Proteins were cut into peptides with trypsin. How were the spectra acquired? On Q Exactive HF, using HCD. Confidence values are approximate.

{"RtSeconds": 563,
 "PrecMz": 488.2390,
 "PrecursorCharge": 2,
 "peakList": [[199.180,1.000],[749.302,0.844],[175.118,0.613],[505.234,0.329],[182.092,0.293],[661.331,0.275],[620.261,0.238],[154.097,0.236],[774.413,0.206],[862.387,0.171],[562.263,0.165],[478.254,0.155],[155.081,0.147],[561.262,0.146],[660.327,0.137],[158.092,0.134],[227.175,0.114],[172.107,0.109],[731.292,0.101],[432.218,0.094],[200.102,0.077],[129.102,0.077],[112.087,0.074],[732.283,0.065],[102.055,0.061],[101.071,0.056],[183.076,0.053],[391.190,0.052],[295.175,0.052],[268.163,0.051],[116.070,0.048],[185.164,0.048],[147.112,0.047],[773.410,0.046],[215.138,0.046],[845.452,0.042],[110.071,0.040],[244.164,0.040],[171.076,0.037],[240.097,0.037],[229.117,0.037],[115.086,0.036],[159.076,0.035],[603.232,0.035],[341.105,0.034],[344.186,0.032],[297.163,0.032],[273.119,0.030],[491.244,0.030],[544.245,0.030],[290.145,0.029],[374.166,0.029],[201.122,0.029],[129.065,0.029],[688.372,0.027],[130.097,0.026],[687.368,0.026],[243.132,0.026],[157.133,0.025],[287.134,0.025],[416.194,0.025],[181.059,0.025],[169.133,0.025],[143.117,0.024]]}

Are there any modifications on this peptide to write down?
None.

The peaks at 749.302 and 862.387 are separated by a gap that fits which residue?
A residue mass of 113.084, that of leucine or isoleucine (L/I), matches the observed gap of 113.085.

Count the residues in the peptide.
8 residues long.

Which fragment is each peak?
* 199.18 = a(2)
* 749.30 = y(6)
* 175.12 = y(1)
* 505.23 = y(4)
* 620.26 = y(5)
* 862.39 = y(7)
* 158.09 = y(1)-17
* 227.18 = b(2)
* 731.29 = y(6)-18
* 112.09 = imm(R-17)
* 732.28 = y(6)-17
* 102.06 = imm(E)
* 391.19 = y(3)
* 215.14 = int IE-28
* 603.23 = y(5)-17
* 273.12 = y(2)-17
* 290.15 = y(2)
* 374.17 = y(3)-17
* 243.13 = int IE

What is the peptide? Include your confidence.
LIEDNTDR (almost certain)
Probably co-isolated: QAIVEQER [z=2] - b(2) 200.10, y(3) 432.22, y(4) 561.26, y(5) 660.33, y(6) 773.41